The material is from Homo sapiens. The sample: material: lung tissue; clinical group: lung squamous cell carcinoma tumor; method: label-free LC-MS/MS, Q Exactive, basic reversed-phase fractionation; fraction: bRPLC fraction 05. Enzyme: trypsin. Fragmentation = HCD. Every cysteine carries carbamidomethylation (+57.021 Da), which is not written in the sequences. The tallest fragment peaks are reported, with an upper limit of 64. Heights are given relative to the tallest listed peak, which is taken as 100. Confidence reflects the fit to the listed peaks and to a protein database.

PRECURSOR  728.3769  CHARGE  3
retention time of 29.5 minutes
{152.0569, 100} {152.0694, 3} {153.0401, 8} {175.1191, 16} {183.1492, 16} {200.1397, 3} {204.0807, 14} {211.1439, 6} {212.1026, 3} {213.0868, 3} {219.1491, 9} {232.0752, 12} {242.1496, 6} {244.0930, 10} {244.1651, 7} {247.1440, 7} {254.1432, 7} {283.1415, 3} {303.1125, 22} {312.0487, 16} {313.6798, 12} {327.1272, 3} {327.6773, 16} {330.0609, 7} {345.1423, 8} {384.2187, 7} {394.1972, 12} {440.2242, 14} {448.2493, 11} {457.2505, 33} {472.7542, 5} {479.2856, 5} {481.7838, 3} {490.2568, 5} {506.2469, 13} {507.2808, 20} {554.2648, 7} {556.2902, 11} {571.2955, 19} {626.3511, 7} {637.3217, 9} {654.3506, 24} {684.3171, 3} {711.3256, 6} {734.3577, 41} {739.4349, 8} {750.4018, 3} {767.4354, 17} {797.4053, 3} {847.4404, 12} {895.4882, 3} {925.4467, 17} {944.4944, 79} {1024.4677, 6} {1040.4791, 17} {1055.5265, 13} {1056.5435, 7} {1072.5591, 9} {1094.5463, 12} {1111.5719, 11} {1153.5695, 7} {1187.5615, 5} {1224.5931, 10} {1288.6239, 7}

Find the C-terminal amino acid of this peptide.
That is arginine (R).

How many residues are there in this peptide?
Length: 18 residues.

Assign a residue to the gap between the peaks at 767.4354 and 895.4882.
Peak-to-peak difference 128.0528; matches glutamine (Q), residue mass 128.0586.

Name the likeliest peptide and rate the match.
(carb)-RGHLFLQTDQPIYNPGQR
Probability: 99%

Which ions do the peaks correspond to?
944.4944 -> y_8, 734.3577 -> y_6, 457.2505 -> y_4, 654.3506 -> b_5, 507.2808 -> b_4, 571.2955 -> y_5, 767.4354 -> b_6, 175.1191 -> y_1, 327.6773 -> b_5++, 183.1492 -> PI-CO internal, 440.2242 -> y_4-NH3, 1055.5265 -> y_9-NH3, 394.1972 -> b_3, 847.4404 -> y_7, 1094.5463 -> b_9-NH3, 556.2902 -> b_9++, 1111.5719 -> b_9, 448.2493 -> b_7++, 244.0930 -> DQ internal, 637.3217 -> b_5-NH3, 1072.5591 -> y_9, 345.1423 -> QTD internal, 739.4349 -> a_6, 254.1432 -> b_4++, 384.2187 -> b_6++, 1288.6239 -> y_11, 554.2648 -> y_5-NH3, 626.3511 -> a_5, 242.1496 -> LQ internal, 211.1439 -> PI internal, 490.2568 -> b_4-NH3, 1187.5615 -> y_10, 479.2856 -> a_4, 472.7542 -> y_8++, 895.4882 -> b_7, 212.1026 -> NP internal, 283.1415 -> PGQ internal, 750.4018 -> b_6-NH3

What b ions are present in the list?
b3, b4, b5, b6, b7 and b9.

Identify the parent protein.
Complement C4-A (C4A, P0C0L4), residues 138 to 155; number of other genes with the same peptide: 1.